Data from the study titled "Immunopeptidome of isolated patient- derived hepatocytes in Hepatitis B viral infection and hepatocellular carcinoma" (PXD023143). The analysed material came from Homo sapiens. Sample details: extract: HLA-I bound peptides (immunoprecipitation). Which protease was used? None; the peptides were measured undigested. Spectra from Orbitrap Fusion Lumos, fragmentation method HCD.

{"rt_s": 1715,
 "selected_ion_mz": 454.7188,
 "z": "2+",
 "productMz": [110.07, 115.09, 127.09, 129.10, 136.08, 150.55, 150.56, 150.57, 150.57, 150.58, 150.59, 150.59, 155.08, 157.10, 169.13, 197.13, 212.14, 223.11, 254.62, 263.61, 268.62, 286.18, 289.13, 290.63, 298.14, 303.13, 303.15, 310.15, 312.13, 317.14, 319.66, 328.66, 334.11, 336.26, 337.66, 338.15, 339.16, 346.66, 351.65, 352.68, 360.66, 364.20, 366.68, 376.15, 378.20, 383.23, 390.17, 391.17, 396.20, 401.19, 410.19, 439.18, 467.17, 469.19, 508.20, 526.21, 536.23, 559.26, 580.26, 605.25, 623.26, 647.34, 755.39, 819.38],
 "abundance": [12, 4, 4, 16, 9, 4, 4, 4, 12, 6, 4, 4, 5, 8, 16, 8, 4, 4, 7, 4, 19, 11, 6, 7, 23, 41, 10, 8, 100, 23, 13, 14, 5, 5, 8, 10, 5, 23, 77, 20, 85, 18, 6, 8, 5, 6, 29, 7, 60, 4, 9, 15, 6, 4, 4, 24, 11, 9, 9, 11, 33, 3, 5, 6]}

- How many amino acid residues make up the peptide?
  A total of 9 residues.

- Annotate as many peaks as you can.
  110.07 H immonium; 127.09 internal GP-CO; 155.08 internal GP; 157.10 a2; 169.13 internal PV-CO; 197.13 internal PV; 263.61 b5^2; 286.18 y3; 303.13 b6-H2O^2; 312.13 b6^2; 351.65 b7-H2O^2; 360.66 b7^2; 383.23 y4; 401.19 b8-H2O^2; 410.19 b8^2; 439.18 internal PM(+15.99)HG; 469.19 b4; 508.20 b5-H2O; 526.21 b5; 536.23 internal PM(+15.99)HGP; 559.26 b6-CH4SO; 605.25 b6-H2O; 623.26 b6; 755.39 b8-CH4SO; 819.38 b8

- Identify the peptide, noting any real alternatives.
  SPM(+15.99)HGPPVA
Confidence: good, 95%

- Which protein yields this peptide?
  Actin-binding protein WASF3 (WASF3, Q9UPY6), residues 417 to 425.

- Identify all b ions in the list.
  b4, b5, b6, b7 and b8.

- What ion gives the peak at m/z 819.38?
  What appears at m/z 819.38 is b8, namely the first 8 residues (SPMHGPPV), charge 1+.